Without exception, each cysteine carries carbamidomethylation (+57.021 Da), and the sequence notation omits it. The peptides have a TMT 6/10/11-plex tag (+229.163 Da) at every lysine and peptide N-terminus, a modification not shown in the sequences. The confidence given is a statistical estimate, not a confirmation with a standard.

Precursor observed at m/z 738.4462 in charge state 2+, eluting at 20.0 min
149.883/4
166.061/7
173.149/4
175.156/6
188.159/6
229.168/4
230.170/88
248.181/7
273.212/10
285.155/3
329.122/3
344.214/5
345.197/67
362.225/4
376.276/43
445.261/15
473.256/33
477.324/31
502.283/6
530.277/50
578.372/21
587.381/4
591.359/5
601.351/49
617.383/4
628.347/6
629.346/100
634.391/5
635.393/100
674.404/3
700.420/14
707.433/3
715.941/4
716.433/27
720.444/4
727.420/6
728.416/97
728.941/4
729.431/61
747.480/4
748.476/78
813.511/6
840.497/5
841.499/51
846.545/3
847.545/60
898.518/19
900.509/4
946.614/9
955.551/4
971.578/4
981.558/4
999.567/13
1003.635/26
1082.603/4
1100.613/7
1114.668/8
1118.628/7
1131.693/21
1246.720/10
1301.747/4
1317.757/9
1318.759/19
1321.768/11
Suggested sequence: DQGVVLGTTK
P(correct): 0.99
PTMs: only the fixed ones
Elemental formula: C59[13C]8H116N14[15N]2O20
Monoisotopic mass: 1474.8761 Da
Error: +1.2 ppm
Matched intensity: 79%
Cleavages seen: 9 of 9
Protein's organism: Arabidopsis thaliana
Residues whose order the peaks leave open: none
Fragment matches:
149.883/4 [unassigned]
166.061/7 [unassigned]
173.149/4 [unassigned]
175.156/6 [unassigned]
188.159/6 [unassigned]
229.168/4 [unassigned]
230.170/88 [whole tag]
248.181/7 [unassigned]
273.212/10 [unassigned]
285.155/3 [int. QGV]
329.122/3 [unassigned]
344.214/5 [unassigned]
345.197/67 [b1]
362.225/4 [unassigned]
376.276/43 [y1]
445.261/15 [a2]
473.256/33 [b2]
477.324/31 [y2]
502.283/6 [a3]
530.277/50 [b3]
578.372/21 [y3]
587.381/4 [unassigned]
591.359/5 [unassigned]
601.351/49 [a4]
617.383/4 [y4-H2O]
628.347/6 [unassigned]
629.346/100 [b4]
634.391/5 [unassigned]
635.393/100 [y4]
674.404/3 [unassigned]
700.420/14 [a5]
707.433/3 [unassigned]
715.941/4 [unassigned]
716.433/27 [unassigned]
720.444/4 [unassigned]
727.420/6 [unassigned]
728.416/97 [b5]
728.941/4 [unassigned]
729.431/61 [unassigned]
747.480/4 [unassigned]
748.476/78 [y5]
813.511/6 [unassigned]
840.497/5 [unassigned]
841.499/51 [b6]
846.545/3 [unassigned]
847.545/60 [y6]
898.518/19 [b7]
900.509/4 [unassigned]
946.614/9 [y7]
955.551/4 [unassigned]
971.578/4 [a8]
981.558/4 [b8-H2O]
999.567/13 [b8]
1003.635/26 [y8]
1082.603/4 [b9-H2O]
1100.613/7 [b9]
1114.668/8 [y9-NH3]
1118.628/7 [unassigned]
1131.693/21 [y9]
1246.720/10 [unassigned]
1301.747/4 [unassigned]
1317.757/9 [unassigned]
1318.759/19 [unassigned]
1321.768/11 [unassigned]

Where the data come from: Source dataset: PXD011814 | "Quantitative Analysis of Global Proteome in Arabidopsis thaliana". Sample source (organism): Arabidopsis thaliana. Liquid nitrogen grinding, urea lysis, TCA precipitation, trypsin digestion, TMT 6-plex labelling, high pH RP-HPLC into 18 fractions, nanoLC-MS/MS on Q Exactive with EASY-nLC 1000. Digestion of the proteins employed trypsin. Fragmentation: HCD; instrument: Q Exactive.